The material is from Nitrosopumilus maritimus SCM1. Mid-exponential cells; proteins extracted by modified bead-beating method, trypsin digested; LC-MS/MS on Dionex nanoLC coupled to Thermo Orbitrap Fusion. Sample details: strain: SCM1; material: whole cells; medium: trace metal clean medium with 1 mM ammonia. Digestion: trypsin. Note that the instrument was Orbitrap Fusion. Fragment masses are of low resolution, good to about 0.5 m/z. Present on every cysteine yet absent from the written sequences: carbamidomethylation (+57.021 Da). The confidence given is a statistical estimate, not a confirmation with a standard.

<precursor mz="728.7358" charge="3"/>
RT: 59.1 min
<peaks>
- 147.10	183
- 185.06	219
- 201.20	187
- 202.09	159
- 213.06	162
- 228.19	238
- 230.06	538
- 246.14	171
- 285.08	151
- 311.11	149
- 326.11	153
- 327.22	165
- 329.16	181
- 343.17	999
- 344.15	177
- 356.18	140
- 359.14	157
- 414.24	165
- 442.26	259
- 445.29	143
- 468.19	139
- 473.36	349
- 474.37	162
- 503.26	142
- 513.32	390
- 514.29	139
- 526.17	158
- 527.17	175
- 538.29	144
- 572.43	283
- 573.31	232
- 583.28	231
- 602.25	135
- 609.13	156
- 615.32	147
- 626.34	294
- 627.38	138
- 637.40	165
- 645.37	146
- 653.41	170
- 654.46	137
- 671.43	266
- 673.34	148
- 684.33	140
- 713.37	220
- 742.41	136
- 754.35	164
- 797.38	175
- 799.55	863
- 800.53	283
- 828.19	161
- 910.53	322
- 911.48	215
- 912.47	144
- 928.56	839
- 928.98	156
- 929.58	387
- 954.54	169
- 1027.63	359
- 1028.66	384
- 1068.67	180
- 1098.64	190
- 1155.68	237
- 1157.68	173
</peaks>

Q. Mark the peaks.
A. 147.10 (y1), 213.06 (b2-NH3), 228.19 (y2-H2O), 230.06 (b2), 246.14 (y2), 326.11 (b3-NH3), 343.17 (b3), 359.14 (y3), 414.24 (a4), 442.26 (b4), 473.36 (y4), 513.32 (b5), 514.29 (b5 13C), 572.43 (y5), 626.34 (b6), 627.38 (b6 13C), 653.41 (y6-H2O), 671.43 (y6), 684.33 (b15-H2O²⁺), 713.37 (b7), 799.55 (y8), 800.53 (y8 13C), 910.53 (y9-H2O or b10-H2O), 928.56 (y9), 1027.63 (y10), 1098.64 (y11), 1155.68 (y12), 1157.68 (b13)

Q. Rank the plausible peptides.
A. NDIVALSASGTGAVEAGVVNLVK
Confidence: near certain

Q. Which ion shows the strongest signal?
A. What appears at m/z 343.17 is b3, namely the first 3 residues (NDI), charge 1+.